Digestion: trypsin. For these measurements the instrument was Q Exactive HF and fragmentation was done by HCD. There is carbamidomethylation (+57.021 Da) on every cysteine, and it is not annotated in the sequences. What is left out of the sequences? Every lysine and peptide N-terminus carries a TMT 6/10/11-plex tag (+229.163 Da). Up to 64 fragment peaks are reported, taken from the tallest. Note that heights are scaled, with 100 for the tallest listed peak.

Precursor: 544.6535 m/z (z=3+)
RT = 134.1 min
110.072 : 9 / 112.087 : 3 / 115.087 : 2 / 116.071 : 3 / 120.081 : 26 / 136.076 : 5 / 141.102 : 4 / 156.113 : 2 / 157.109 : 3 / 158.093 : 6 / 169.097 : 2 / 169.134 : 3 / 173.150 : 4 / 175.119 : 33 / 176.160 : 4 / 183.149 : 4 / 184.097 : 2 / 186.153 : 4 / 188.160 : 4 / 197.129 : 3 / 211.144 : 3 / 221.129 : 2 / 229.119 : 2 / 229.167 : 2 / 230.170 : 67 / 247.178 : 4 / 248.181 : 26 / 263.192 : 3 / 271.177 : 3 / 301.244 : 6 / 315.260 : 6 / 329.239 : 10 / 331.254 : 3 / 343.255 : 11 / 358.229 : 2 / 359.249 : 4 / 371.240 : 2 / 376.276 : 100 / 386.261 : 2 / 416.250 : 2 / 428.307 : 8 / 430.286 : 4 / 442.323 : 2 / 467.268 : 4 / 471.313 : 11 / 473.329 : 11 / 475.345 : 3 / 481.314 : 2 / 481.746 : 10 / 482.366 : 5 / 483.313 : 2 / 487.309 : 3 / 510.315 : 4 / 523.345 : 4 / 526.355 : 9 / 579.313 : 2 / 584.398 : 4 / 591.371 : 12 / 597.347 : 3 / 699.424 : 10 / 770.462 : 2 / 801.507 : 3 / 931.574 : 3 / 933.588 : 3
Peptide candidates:
- LQLDATFSPVRR | 99%
Chemical formula: C70[13C]4H123N20[15N]O20
Monoisotopic mass: 1630.9358 Da
Mass error: +1.8 ppm
Share of listed intensity explained: 38%
Measured neutral mass: 1630.939 Da
Assignments:
110.072 : 9 "n/a" / 112.087 : 3 "immonium R-NH3" / 115.087 : 2 "n/a" / 116.071 : 3 "n/a" / 120.081 : 26 "immonium F" / 136.076 : 5 "n/a" / 141.102 : 4 "n/a" / 156.113 : 2 "n/a" / 157.109 : 3 "y1-H2O+" / 158.093 : 6 "y1-NH3+" / 169.097 : 2 "n/a" / 169.134 : 3 "n/a" / 173.150 : 4 "n/a" / 175.119 : 33 "y1+" / 176.160 : 4 "n/a" / 183.149 : 4 "n/a" / 184.097 : 2 "n/a" / 186.153 : 4 "n/a" / 188.160 : 4 "n/a" / 197.129 : 3 "n/a" / 211.144 : 3 "n/a" / 221.129 : 2 "n/a" / 229.119 : 2 "n/a" / 229.167 : 2 "n/a" / 230.170 : 67 "whole tag" / 247.178 : 4 "n/a" / 248.181 : 26 "n/a" / 263.192 : 3 "n/a" / 271.177 : 3 "n/a" / 301.244 : 6 "n/a" / 315.260 : 6 "a1+" / 329.239 : 10 "n/a" / 331.254 : 3 "n/a" / 343.255 : 11 "b1+" / 358.229 : 2 "n/a" / 359.249 : 4 "n/a" / 371.240 : 2 "n/a" / 376.276 : 100 "n/a" / 386.261 : 2 "n/a" / 416.250 : 2 "n/a" / 428.307 : 8 "n/a" / 430.286 : 4 "y3+" / 442.323 : 2 "n/a" / 467.268 : 4 "y8++" / 471.313 : 11 "b2+" / 473.329 : 11 "n/a" / 475.345 : 3 "n/a" / 481.314 : 2 "n/a" / 481.746 : 10 "n/a" / 482.366 : 5 "n/a" / 483.313 : 2 "n/a" / 487.309 : 3 "n/a" / 510.315 : 4 "y4-NH3+" / 523.345 : 4 "n/a" / 526.355 : 9 "n/a" / 579.313 : 2 "n/a" / 584.398 : 4 "b3+" / 591.371 : 12 "n/a" / 597.347 : 3 "y5-NH3+" / 699.424 : 10 "b4+" / 770.462 : 2 "b5+" / 801.507 : 3 "n/a" / 931.574 : 3 "n/a" / 933.588 : 3 "n/a"